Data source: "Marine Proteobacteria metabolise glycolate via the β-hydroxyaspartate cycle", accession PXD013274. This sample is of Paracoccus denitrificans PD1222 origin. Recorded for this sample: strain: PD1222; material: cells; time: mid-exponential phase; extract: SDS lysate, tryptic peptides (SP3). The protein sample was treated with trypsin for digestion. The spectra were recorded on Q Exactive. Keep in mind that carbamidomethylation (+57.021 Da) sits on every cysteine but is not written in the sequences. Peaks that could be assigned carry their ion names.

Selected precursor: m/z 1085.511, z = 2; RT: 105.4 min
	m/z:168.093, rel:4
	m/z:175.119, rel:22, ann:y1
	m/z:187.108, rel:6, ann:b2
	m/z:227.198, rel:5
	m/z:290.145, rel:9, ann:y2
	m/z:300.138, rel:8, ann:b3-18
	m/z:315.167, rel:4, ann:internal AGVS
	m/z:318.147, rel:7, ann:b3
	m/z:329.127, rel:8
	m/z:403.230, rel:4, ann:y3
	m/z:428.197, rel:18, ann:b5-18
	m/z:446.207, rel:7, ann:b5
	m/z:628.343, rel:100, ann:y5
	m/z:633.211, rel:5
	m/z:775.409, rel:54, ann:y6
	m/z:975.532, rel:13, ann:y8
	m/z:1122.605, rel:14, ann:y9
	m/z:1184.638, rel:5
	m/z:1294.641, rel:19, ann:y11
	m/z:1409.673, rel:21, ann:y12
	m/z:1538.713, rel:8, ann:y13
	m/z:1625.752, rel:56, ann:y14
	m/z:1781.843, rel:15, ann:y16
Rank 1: VSMAGVSEDGDFSIFPQIDR
Estimated confidence: very strong
Chemical formula: C94H144N24O33S
Explained intensity: 93%
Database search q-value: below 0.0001
Source protein: HutD family protein (Pden_0325, A1AYU5)
Neutral mass: 2169.007 Da
Order not shown by the fragments: V1-S2, G10-D11, S13-I14, P16-Q17